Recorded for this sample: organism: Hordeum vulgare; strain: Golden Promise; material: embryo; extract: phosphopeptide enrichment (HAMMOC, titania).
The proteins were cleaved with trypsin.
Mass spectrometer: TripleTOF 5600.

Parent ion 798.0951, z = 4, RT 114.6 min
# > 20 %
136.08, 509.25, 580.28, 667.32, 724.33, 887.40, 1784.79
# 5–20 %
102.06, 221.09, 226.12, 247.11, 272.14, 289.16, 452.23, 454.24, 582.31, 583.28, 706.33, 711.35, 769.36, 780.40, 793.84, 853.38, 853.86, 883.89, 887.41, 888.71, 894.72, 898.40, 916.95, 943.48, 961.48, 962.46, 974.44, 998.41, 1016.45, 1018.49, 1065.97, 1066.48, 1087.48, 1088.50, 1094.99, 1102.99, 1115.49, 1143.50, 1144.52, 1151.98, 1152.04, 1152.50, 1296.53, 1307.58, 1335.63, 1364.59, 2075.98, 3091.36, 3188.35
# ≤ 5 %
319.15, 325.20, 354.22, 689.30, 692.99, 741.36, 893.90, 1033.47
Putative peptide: KPQVEESYGS(ph)GYGSRPQGGEEYGSAGYGGR, probability 65%; KPQVEESYGSGYGS(ph)RPQGGEEYGSAGYGGR, probability 30%
Labelled peaks under the best match: 289.16 = y3, 452.23 = y4, 509.25 = y5, 580.28 = y6, 667.32 = y7, 724.33 = y8, 887.40 = y9, 1016.45 = y10, 1784.79 = y18, 974.44 = y19^2, 582.31 = b5, 711.35 = b6, 961.48 = b8, 1018.49 = b9, 853.38 = b15^2, 1087.48 = b20^2, 1151.98 = b21^2, 272.14 = y3-NH3, 706.33 = y8-H2O, 883.89 = y18-H2O^2, 1065.97 = y22-H3PO4^2, 780.40 = b7-H2O, 1144.52 = b11-H3PO4, 1307.58 = b12-H3PO4, 1364.59 = b13-H3PO4, 2075.98 = b20-H3PO4, 1102.99 = b21-H3PO4^2, 1296.53 = b24-H2O^2, 793.84 = prec-NH3^4, 226.12 = internal PQ, 583.28 = internal PQVEE, 102.06 = E immonium, 136.08 = Y immonium